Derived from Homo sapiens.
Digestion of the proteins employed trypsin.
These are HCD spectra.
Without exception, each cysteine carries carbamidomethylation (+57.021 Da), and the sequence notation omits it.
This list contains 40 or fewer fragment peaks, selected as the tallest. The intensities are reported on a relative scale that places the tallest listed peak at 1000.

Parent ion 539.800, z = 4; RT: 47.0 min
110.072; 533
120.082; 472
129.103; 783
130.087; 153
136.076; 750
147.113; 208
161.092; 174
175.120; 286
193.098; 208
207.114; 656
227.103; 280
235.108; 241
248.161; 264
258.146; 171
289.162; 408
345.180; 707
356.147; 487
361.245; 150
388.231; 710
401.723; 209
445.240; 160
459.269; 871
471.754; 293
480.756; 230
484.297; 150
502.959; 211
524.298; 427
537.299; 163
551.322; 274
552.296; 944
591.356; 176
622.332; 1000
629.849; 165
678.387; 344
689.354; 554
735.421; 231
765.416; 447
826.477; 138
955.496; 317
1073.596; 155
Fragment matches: H immonium 110.072 | F immonium 120.082 | Y immonium 136.076 | y1 175.120 | internal-YA-28 207.114 | internal-YA 235.108 | y3 289.162 | b5^2 345.180 | y4 388.231 | b6^2 401.723 | b7^2 445.240 | y5 459.269 | b8-18^2 471.754 | b8^2 480.756 | a4 524.298 | b9^2 537.299 | b4 552.296 | y6 622.332 | b5 689.354 | y7 735.421 | y9 955.496 | b9 1073.596
Ranked matches:
* RTFFHLSALKGYLYAVGGR, probability 99%
Modifications: none
Matched intensity: 68%
Cleavages seen: 13 of 18
Protein match: Kelch-like protein 13 (KLHL13, Q9P2N7)